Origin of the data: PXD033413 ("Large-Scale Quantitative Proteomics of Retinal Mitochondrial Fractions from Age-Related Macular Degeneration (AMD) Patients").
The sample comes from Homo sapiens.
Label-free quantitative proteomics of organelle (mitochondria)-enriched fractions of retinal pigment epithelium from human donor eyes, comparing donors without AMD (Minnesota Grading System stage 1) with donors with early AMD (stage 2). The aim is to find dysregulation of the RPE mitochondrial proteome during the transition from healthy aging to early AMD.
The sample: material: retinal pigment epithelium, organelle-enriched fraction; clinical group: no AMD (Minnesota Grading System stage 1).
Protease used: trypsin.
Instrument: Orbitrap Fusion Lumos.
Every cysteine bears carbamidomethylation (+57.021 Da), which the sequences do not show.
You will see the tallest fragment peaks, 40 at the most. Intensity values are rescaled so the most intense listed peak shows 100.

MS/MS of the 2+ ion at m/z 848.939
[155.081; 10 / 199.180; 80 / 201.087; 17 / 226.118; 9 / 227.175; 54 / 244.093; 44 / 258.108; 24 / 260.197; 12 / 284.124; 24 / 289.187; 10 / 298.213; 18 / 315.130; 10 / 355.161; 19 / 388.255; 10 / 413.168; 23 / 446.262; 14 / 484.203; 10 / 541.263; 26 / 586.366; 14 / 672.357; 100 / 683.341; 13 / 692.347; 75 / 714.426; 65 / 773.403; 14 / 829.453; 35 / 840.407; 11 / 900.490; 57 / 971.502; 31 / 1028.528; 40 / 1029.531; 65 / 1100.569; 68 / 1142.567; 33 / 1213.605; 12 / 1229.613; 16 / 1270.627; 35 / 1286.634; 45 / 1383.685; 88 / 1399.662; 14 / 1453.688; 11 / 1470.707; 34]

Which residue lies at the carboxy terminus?
L/I, leucine or isoleucine.

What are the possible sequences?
{"IIAEGANGPTTPEADKI": 0.99}

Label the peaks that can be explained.
199.180 -> a2+, 227.175 -> b2+, 258.108 -> internal AEG, 260.197 -> y2+, 298.213 -> b3+, 413.168 -> internal PEAD, 446.262 -> y4+, 541.263 -> internal PEADK, 672.357 -> y6+, 773.403 -> y7+, 971.502 -> y9+, 1028.528 -> y10+, 1142.567 -> y11+, 1213.605 -> y12+, 1270.627 -> y13+, 1399.662 -> y14+, 1453.688 -> y15-NH3+, 1470.707 -> y15+